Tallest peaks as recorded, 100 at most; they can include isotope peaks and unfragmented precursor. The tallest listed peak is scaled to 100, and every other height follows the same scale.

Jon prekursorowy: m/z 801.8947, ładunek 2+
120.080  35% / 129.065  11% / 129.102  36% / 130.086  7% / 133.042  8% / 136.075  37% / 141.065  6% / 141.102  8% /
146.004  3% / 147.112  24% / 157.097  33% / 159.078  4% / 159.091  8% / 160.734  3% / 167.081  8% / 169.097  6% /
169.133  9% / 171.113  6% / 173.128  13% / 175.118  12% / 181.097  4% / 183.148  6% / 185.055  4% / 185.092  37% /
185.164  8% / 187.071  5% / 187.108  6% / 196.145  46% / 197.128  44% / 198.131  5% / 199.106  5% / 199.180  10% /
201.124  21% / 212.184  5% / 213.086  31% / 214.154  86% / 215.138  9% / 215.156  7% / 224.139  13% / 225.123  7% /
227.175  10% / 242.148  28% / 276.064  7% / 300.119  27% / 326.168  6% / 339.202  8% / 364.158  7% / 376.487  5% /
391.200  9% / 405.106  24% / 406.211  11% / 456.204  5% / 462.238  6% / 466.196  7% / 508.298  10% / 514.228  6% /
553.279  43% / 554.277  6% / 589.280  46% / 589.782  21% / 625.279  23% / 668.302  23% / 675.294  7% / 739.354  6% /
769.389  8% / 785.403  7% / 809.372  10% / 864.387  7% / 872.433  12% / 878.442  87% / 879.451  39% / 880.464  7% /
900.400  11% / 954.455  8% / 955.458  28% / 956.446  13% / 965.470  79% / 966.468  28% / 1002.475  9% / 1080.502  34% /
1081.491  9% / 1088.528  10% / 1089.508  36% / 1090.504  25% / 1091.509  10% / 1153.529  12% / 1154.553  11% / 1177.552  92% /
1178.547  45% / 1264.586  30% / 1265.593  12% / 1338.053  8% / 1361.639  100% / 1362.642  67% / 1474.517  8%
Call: QLPSPDSPLDFC[+57.0215]VK
Probability: 99%
Other candidates: nothing close
Elemental formula: C71H111N17O23S | Calculated monoisotopic mass: 1601.7759 Da | Bonds covered: 10 of 13 | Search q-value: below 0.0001 | Taxon: Mytilus edulis | Precursor neutral mass: 1601.775 Da
Ion assignments: imm. F (120.080); y1-18 (129.102); y1-17 (130.086); imm. C(cam) (133.042); y1 (147.112); int. PS-28 (157.097); int. PS-18 (167.081); int. PS (185.092); int. PD (213.086); a2 (214.154); a2 iso1 (215.156); b2-18 (224.139); b2-17 (225.123); b2 (242.148); int. SPD (300.119); int. PLD (326.168); b3 (339.202); y3 (406.211); y4 (553.279); y10^2 (589.280); y10^2 iso1 (589.782); int. PDSPLD (625.279); y5 (668.302); y7 (878.442); y7 iso1 (879.451); y8 (965.470); y8 iso1 (966.468); y9 (1080.502); y10 (1177.552); y10 iso1 (1178.547); y11 (1264.586); y11 iso1 (1265.593); y12 (1361.639); y12 iso1 (1362.642)

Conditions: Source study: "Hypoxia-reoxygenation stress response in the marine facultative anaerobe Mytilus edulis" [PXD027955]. The analysed material came from Mytilus edulis. Recorded for this sample: material: digestive gland mitochondria; extract: phosphoprotein enrichment; treatment: hypoxia-reoxygenation (10 min anoxia, 15 min reoxygenation). Protein cleavage by trypsin. The experiment used Q Exactive as its mass spectrometer.